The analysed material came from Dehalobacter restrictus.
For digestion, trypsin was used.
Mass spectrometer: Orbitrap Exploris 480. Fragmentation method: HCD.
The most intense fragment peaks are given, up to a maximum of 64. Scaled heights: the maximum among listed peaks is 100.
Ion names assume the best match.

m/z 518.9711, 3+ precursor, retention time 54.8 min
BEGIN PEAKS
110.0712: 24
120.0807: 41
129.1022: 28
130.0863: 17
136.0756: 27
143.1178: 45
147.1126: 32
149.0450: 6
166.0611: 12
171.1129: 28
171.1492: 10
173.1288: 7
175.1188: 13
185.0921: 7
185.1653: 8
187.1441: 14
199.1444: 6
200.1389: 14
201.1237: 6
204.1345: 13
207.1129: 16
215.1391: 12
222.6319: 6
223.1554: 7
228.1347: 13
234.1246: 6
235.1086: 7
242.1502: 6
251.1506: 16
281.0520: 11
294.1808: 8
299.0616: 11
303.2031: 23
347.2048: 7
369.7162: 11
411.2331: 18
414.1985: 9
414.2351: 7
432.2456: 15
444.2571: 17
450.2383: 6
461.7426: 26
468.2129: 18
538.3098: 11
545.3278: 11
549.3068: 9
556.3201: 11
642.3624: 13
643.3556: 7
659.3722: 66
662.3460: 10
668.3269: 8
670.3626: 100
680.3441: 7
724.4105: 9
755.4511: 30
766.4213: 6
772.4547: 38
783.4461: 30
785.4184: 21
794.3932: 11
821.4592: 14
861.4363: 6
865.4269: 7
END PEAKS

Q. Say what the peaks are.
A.
670.3626,b7
659.3722,y6
772.4547,y7
147.1126,y1
783.4461,b8
755.4511,a8
129.1022,y1-H2O
303.2031,y3
130.0863,y1-NH3
432.2456,y4
545.3278,y5
556.3201,b6
538.3098,b6-H2O
414.1985,internal-NIEG
643.3556,y13++
414.2351,y4-H2O
766.4213,b8-NH3

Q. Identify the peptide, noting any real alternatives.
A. IRGAGTNIINIEGVK
Confidence in the match: 99%

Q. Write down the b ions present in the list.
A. b6, b7 and b8.

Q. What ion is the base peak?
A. Ion b7 is the peak at m/z 670.3626: the first 7 residues (IRGAGTN), charge 1+.

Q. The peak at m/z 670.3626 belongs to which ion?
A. The peak at m/z 670.3626 is b7: the first 7 residues (IRGAGTN), charge 1+.

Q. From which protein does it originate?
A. UDP-N-acetylglucosamine 1-carboxyvinyltransferase (murA, A0A857DKA5), residues 205 to 219.